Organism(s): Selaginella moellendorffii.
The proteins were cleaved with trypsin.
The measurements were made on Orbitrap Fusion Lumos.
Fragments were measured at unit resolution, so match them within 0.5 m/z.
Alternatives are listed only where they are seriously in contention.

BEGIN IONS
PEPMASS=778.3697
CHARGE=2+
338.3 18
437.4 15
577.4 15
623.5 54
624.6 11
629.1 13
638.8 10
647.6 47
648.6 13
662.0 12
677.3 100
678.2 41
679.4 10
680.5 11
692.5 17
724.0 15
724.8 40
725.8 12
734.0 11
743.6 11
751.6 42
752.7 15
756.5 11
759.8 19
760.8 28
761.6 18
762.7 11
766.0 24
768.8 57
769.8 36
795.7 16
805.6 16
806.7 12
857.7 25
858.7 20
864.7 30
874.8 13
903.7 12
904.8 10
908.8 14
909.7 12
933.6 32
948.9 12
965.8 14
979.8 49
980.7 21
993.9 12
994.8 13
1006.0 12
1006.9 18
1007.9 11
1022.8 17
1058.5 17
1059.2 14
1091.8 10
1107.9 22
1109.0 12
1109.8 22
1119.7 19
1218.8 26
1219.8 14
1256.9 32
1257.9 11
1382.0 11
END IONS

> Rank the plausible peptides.
FDWQDLQWVYR
Confidence: 99%
Not ruled out: none found

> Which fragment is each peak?
623.5 [y4], 979.8 [y7], 647.6 [y9^2], 751.6 [y5], 933.6 [b7], 864.7 [y6], 1218.8 [b9], 980.7 [y7 M+1], 1119.7 [b8], 338.3 [y2], 692.5 [b5], 805.6 [b6], 437.4 [y3], 577.4 [b4], 752.7 [y5 M+1], 1219.8 [b9 M+1], 624.6 [y4 M+1]

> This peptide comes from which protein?
ferroxidase (SELMODRAFT_103203, D8RVZ2), residues 73 to 83.

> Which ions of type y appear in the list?
y2, y3, y4, y5, y6, y7 and y9.

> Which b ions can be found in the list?
b4, b5, b6, b7, b8 and b9.